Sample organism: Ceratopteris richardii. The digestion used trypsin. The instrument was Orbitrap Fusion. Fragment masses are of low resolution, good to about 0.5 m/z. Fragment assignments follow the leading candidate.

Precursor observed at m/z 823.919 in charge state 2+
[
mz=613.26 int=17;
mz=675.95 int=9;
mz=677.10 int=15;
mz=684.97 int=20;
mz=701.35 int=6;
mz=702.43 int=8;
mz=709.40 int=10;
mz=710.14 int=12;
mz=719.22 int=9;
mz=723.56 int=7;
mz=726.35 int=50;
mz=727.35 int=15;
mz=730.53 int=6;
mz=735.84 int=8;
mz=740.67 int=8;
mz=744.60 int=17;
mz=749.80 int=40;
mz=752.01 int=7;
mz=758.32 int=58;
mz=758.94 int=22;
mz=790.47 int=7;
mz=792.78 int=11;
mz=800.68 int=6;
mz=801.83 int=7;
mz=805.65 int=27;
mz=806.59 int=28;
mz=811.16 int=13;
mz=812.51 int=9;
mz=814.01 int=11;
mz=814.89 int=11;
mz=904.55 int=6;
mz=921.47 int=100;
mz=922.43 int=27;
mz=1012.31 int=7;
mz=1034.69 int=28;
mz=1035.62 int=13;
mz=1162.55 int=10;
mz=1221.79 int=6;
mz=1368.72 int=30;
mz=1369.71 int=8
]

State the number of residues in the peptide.
Peptide length = 13 residues.

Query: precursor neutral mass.
M = (m/z − 1.00728) × 2 = 1645.823 Da.

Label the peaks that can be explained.
b(5) 613.26 | b(11)^2+ 684.97 | b(6)-17 709.40 | y(11)^2+ 710.14 | b(6) 726.35 | b(6) isotope 727.35 | b(12)^2+ 758.32 | y(7)-17 904.55 | y(7) 921.47 | y(7) isotope 922.43 | y(9) 1162.55 | b(11) 1368.72 | b(11) isotope 1369.71

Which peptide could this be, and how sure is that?
1. DLQQQLPFHNFFL: 99%

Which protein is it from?
Amine oxidase domain-containing protein (KP509_18G017400, A0A8T2SR44), residues 527 to 539.

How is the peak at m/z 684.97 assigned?
Ion: b(11)^2+. m/z: 684.97. Corresponds to the first 11 residues (DLQQQLPFHNF), charge 2+.

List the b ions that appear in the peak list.
b5, b6, b11 and b12.

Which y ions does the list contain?
y7, y9 and y11.